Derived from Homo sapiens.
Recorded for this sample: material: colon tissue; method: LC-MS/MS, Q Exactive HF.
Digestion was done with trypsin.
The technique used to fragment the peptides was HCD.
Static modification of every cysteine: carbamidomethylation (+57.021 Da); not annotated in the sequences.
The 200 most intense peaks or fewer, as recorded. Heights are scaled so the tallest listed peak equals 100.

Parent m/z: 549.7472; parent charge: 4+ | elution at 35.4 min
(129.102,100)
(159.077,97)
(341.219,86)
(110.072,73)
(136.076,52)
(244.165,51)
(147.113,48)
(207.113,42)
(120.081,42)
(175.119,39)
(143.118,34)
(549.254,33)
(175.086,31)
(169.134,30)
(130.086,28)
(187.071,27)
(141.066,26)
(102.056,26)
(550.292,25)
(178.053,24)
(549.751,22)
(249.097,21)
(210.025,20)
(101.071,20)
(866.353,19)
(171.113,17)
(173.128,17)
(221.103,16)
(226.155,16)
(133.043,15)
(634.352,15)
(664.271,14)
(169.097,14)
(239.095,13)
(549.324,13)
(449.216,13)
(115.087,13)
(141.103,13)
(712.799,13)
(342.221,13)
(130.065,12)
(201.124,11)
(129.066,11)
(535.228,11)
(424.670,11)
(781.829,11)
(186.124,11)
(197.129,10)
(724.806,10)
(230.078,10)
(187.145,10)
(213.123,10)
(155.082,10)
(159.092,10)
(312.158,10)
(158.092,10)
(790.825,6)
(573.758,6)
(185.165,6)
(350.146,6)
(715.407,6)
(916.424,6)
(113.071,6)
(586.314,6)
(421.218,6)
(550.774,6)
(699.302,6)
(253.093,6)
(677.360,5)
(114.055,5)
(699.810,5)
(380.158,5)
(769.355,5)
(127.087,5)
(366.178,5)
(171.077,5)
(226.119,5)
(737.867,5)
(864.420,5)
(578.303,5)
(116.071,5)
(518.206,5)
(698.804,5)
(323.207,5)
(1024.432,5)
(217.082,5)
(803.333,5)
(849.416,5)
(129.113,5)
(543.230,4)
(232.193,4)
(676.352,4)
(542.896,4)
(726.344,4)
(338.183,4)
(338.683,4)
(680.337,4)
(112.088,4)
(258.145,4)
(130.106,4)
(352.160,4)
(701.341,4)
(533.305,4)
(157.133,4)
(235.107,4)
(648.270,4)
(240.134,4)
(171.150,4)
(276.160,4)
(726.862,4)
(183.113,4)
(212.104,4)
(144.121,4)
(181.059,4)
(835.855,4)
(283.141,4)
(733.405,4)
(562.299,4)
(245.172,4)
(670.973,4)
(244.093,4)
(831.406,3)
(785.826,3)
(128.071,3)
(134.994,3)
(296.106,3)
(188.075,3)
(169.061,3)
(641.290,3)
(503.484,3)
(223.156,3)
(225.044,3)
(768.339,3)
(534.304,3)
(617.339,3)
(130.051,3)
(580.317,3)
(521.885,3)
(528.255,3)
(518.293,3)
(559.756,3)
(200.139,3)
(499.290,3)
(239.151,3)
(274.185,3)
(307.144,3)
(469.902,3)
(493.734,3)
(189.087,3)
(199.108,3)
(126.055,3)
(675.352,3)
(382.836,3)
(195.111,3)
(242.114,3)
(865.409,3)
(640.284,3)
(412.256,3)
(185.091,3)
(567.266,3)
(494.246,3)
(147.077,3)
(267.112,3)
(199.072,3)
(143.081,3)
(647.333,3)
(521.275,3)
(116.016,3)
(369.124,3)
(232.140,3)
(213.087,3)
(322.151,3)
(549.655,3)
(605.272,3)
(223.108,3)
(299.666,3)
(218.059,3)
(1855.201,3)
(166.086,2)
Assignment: DAPVDHLGTEHCYDSSAPPK (highly likely, 90%)
Formula: C93H138N26O34S
Precursor error: +0.3 ppm
Explained intensity: 39%
Cleavages seen: 12 of 19
Residues the ladder does not order: D1-A2, P3-V4, D5-L7, G8-H11
Labelled peaks:
147.113	y1
244.165	y2
341.219	y3
171.113	y3²⁺
412.256	y4
499.290	y5
586.314	y6
701.341	y7
864.420	y8
1024.432	y9
724.806	y13²⁺
605.272	y16³⁺
187.071	b2
129.102	y1-H2O
130.086	y1-NH3
226.155	y2-H2O
323.207	y3-H2O
169.061	b2-H2O
159.077	a2
352.160	int. VDH
366.178	int. DHL
449.216	int. PVDH
562.299	int. PVDHL
102.056	imm(E)
110.072	imm(H)
133.043	imm(C(cam))
136.076	imm(Y)
188.075	b2 13C
342.221	y3 13C